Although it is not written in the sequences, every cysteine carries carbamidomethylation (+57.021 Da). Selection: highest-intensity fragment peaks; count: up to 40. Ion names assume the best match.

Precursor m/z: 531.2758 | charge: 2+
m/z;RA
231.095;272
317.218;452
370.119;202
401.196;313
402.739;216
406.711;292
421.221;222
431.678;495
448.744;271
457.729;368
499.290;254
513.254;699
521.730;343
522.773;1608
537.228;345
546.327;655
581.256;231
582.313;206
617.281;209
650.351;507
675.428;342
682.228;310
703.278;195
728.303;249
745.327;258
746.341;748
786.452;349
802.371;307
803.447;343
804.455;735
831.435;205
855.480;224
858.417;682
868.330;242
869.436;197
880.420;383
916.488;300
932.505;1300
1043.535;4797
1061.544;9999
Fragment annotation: y3 +IGK at 317.218, y5 +TQ at 546.327, y7 +EK at 803.447, y8 +E at 932.505, b5 at 617.281, b6 +Q at 745.327, b7 +I at 858.417, b3-H2O at 370.119, b6-NH3 at 728.303, a2 at 231.095, precursor-NH3++ at 522.773, precursor at 1061.544
Possible sequences:
* EEEKTQIGK	99%
PTMs: none | Elemental formula: C44H76N12O18 | Calculated monoisotopic mass: 1060.5401 Da | Explained intensity: 54% | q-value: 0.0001 | Residues whose order the peaks leave open: E3-K4, G8-K9

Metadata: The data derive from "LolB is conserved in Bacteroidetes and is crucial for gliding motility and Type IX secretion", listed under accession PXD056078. Material from Flavobacterium johnsoniae was analysed. The digesting enzyme was trypsin. Instrument: timsTOF Pro.